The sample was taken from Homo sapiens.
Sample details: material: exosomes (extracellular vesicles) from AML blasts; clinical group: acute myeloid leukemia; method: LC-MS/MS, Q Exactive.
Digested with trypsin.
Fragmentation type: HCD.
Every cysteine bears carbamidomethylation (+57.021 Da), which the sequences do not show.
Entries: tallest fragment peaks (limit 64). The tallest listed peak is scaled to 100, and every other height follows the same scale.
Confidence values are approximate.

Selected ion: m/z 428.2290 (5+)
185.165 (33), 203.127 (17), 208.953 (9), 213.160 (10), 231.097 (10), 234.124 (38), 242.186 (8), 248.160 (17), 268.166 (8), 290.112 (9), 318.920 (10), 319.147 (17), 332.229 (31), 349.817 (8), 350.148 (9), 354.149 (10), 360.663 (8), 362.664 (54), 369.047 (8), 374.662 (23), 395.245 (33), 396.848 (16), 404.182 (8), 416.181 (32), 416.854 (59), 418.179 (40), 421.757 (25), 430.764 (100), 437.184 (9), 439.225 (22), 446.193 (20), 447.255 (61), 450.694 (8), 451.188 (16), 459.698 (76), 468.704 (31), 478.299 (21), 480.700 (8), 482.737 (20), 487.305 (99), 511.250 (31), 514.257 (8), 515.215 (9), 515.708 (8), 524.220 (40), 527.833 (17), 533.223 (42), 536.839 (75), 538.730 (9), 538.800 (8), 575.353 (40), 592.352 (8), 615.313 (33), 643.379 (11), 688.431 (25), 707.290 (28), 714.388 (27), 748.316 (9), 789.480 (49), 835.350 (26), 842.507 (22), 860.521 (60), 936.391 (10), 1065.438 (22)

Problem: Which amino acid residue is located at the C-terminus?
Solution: Lysine (K)

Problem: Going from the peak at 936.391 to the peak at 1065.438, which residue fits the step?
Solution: The spacing comes out at 129.047. That corresponds to glutamate (E), residue mass 129.043.

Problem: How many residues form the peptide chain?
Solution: It contains 20 residues.

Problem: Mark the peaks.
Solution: y3 at 332.229, y4 at 447.255, y5 at 575.353, y6 at 688.431, y7 at 789.480, y7++ at 395.245, y8 at 860.521, y8++ at 430.764, y9++ at 487.305, y10++ at 536.839, b7 at 707.290, b7++ at 354.149, b8 at 835.350, b8++ at 418.179, b9 at 936.391, b9++ at 468.704, b10 at 1065.438, b10++ at 533.223, y8-H2O at 842.507, y8-H2O++ at 421.757, y9-H2O++ at 478.299, y10-H2O++ at 527.833, y11-H2O++ at 592.352, b9-H2O++ at 459.698, b10-H2O++ at 524.220, internal VI-CO at 185.165, internal VI at 213.160, internal TE at 231.097, internal LK at 242.186

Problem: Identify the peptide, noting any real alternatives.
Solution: SPGPHCAQTEVIATLKN(deam)GKK
ID confidence: confident